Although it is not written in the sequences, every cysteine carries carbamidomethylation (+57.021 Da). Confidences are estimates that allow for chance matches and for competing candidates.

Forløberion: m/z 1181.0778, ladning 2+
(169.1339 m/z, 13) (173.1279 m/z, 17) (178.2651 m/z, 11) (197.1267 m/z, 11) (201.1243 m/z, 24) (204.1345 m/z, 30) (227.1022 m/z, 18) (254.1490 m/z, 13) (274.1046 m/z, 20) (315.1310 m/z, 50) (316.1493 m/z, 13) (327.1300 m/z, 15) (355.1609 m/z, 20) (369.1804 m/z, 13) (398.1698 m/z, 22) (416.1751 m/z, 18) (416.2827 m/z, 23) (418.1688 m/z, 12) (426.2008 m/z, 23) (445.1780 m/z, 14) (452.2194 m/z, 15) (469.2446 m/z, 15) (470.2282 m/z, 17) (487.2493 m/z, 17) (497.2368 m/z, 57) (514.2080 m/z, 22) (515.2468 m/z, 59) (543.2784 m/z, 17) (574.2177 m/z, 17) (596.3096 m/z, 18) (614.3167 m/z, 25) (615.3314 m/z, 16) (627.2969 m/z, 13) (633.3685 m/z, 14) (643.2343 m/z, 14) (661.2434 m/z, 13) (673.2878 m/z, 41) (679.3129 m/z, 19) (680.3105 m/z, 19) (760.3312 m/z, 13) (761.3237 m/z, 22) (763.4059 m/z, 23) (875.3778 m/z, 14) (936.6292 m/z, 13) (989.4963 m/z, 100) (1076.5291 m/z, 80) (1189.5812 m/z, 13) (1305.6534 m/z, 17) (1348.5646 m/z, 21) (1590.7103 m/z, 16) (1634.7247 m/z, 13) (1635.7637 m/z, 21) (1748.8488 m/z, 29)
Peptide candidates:
* AAGDTVVIENSDISPEMSEVIGK (prob. 90%)
Chemical formula: C99H165N25O39S
Calculated monoisotopic mass: 2360.1417 Da
Mass error: -0.3 ppm
Matched intensity: 58%
Bond coverage: 9 of 22
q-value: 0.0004
Protein: Isoform 2 of Kinectin (Ktn1, Q61595-2)
Position in protein: 1173-1195
Organism: Mus musculus
Ion assignments:
173.1279: int TV-CO
201.1243: int TV
204.1345: y2
227.1022: int PE
274.1046: int GDT
315.1310: b4
316.1493: int DTV
398.1698: b5-H2O
416.1751: b5
416.2827: y4
445.1780: int SPEM
487.2493: a6
497.2368: b6-H2O
515.2468: b6
574.2177: int PEMSE
596.3096: b7-H2O
614.3167: b7
615.3314: y6-NH3
673.2878: int PEMSEV
763.4059: y7
989.4963: y9
1076.5291: y10

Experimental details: Species in the dataset: Homo sapiens and Mus musculus. Peptides were generated by digestion with trypsin. MS instrument: Orbitrap Fusion Lumos. Processing: isotope clusters collapsed and converted to charge 1; other peaks left as measured.